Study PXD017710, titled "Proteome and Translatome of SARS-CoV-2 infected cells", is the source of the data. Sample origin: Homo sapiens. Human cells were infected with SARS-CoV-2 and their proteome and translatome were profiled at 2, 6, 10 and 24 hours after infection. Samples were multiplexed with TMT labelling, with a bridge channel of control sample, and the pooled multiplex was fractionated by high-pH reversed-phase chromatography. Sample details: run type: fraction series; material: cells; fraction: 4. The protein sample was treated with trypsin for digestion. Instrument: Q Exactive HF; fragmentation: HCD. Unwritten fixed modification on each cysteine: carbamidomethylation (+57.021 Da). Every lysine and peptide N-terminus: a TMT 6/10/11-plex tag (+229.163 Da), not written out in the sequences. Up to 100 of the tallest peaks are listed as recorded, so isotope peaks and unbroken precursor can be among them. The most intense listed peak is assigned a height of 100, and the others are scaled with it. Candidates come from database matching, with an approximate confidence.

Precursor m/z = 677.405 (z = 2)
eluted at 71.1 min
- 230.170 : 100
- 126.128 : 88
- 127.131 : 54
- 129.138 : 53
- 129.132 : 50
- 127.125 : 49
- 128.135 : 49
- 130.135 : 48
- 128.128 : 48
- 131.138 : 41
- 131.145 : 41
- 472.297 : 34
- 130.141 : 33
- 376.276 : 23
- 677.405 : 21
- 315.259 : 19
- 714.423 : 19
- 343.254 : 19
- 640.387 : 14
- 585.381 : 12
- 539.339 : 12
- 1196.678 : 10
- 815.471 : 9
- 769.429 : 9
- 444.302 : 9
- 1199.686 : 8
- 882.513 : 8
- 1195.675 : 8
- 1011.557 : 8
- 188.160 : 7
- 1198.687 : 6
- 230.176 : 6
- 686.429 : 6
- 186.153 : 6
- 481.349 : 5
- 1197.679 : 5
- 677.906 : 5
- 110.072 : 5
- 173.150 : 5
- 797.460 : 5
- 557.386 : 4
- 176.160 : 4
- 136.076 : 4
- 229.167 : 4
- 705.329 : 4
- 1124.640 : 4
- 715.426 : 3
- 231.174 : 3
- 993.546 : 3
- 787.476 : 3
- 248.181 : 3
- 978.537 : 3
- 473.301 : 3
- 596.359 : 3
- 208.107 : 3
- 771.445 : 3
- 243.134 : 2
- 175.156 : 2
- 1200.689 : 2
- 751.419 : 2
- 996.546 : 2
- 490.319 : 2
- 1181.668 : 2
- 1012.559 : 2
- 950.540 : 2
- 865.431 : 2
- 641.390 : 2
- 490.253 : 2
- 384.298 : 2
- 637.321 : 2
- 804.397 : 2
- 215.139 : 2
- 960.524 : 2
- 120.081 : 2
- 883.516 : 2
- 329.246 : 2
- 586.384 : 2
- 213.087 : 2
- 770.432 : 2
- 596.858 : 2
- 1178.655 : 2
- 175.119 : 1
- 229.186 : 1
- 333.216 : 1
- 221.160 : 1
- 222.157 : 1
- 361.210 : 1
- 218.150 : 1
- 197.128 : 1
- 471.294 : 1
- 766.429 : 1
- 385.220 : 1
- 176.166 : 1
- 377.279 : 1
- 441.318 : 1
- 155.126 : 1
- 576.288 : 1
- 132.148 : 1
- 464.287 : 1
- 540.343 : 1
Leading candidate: IELETYK (near certain)
Modified residues: only the fixed ones
Calculated mass: 1352.7957 Da
Bond coverage: 6 of 6
From protein: Coiled-coil domain-containing protein 6 (CCDC6, Q16204)
Measured neutral mass: 1352.795 Da
Order taken from the database: none
Peak identities: 376.276 = y1; 539.339 = y2; 640.387 = y3; 769.429 = y4; 385.220 = y4++; 882.513 = y5; 1011.557 = y6; 343.254 = b1; 472.297 = b2; 585.381 = b3; 714.423 = b4; 815.471 = b5; 978.537 = b6; 751.419 = y4-H2O; 993.546 = y6-H2O; 797.460 = b5-H2O; 960.524 = b6-H2O; 315.259 = a1; 444.302 = a2; 557.386 = a3; 686.429 = a4; 787.476 = a5; 950.540 = a6; 677.405 = precursor++; 215.139 = internal EL-CO; 243.134 = internal EL; 136.076 = imm. Y; 230.170 = whole tag; 126.128 = reporter; 127.125 = reporter; 127.131 = reporter; 128.128 = reporter; 128.135 = reporter; 129.132 = reporter; 129.138 = reporter; 130.135 = reporter; 130.141 = reporter; 131.138 = reporter; 131.145 = reporter; 132.148 = reporter iso1; 231.174 = whole tag iso1; 377.279 = y1 iso1; 473.301 = b2 iso1; 540.343 = y2 iso1; 586.384 = b3 iso1; 641.390 = y3 iso1; 677.906 = precursor++ iso1; 715.426 = b4 iso1; 770.432 = y4 iso1; 883.516 = y5 iso1; 1012.559 = y6 iso1